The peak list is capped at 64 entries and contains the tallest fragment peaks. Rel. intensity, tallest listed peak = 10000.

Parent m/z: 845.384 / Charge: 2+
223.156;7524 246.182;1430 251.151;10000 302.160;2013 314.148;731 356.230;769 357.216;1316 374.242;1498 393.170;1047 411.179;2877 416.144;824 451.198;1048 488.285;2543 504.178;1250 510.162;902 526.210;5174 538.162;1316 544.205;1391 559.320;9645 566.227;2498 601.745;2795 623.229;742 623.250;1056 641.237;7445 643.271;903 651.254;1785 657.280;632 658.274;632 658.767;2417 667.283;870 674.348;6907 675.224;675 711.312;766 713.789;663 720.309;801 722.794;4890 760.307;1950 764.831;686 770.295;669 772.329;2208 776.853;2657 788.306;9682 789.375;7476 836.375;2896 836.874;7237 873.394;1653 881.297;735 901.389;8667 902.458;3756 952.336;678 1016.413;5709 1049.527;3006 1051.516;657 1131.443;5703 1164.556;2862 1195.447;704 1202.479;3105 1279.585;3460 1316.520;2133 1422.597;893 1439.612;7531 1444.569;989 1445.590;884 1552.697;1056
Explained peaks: 246.182 y2; 374.242 y3; 488.285 y4; 559.320 y5; 674.348 y6; 789.375 y7; 902.458 y8; 1049.527 y9; 1164.556 y10; 1279.585 y11; 1439.612 y12; 720.309 y12^2+; 1552.697 y13; 776.853 y13^2+; 251.151 b2; 411.179 b3; 526.210 b4; 641.237 b5; 788.306 b6; 901.389 b7; 451.198 b7^2+; 1016.413 b8; 1131.443 b9; 566.227 b9^2+; 1202.479 b10; 601.745 b10^2+; 1316.520 b11; 658.767 b11^2+; 722.794 b12^2+; 772.329 b13^2+; 356.230 y3-H2O; 357.216 y3-NH3; 1422.597 y12-NH3; 711.312 y12-H2O^2+; 393.170 b3-H2O; 623.229 b5-H2O; 770.295 b6-H2O; 713.789 b12-H2O^2+; 223.156 a2; 760.307 a6; 873.394 a7; 836.375 p-H2O^2+; 836.874 p-NH3^2+; 314.148 internal-ANQ; 416.144 internal-DDAN; 504.178 internal-IC(cam)DD; 538.162 internal-C(cam)DDF
Peptide: HIC(cam)DDFIDDANQVK, 99%
Formula: C71H108N20O26S | Monoisotopic mass: 1688.7464 Da | Share of listed intensity explained: 91% | Cleavages seen: 13 of 13 | Observed mass: 1688.753 Da

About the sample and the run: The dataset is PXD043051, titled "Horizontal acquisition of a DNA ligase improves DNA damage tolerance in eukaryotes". The sample was sourced from Adineta vaga. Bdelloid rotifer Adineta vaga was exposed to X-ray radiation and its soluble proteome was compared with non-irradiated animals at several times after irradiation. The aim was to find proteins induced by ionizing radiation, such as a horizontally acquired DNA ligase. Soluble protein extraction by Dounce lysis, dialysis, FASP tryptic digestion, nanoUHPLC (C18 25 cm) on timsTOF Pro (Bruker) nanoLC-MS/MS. Sample conditions: material: whole animal soluble protein extract. The enzyme used for digestion was trypsin. MS used: timsTOF Pro.